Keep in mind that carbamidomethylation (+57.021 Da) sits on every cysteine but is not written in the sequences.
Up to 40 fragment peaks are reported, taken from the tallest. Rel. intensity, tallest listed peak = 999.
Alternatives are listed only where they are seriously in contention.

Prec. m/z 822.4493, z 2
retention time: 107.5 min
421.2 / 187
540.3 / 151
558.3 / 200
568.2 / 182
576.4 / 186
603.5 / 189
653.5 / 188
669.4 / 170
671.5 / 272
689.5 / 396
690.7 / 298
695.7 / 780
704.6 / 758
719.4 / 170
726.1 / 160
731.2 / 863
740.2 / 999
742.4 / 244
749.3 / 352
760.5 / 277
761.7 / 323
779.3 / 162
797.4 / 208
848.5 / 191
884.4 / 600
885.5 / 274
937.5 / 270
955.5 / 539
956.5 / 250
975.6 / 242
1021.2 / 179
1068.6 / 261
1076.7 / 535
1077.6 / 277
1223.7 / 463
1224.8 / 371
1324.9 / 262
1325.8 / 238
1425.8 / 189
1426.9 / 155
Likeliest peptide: TTLFLIASKTFTTAE
Conf.: 99%
Close rivals: none
PTMs: none | Elemental formula: C76H122N16O24 | Mass error: +1.4 ppm | Bonds covered: 10 of 14 | Neutral mass: 1642.884 Da
What each peak is:
421.2 → y4
558.3 → b5-H2O
568.2 → y5
576.4 → b5
669.4 → y6
671.5 → b6-H2O
689.5 → b6
742.4 → b7-H2O
749.3 → b14++
760.5 → b7
779.3 → y7-H2O
797.4 → y7
884.4 → y8
885.5 → y8 isotope
937.5 → y9-H2O
955.5 → y9
956.5 → y9 isotope
975.6 → b9
1068.6 → y10
1076.7 → b10
1077.6 → b10 isotope
1223.7 → b11
1224.8 → b11 isotope
1324.9 → b12
1325.8 → b12 isotope
1425.8 → b13
1426.9 → b13 isotope

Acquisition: In terms of species, the sample is from Schizosaccharomyces pombe OY26. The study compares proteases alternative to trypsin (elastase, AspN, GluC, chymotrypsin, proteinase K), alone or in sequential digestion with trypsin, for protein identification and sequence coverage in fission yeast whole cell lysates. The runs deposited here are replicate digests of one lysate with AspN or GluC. Sample conditions: strain: oy26; material: whole cell lysate; extract: in-gel digest with GluC. Digested with Glu-C. Instrument and fragmentation method: LTQ Orbitrap Elite, CID. Fragments were measured at unit resolution, so match them within 0.5 m/z.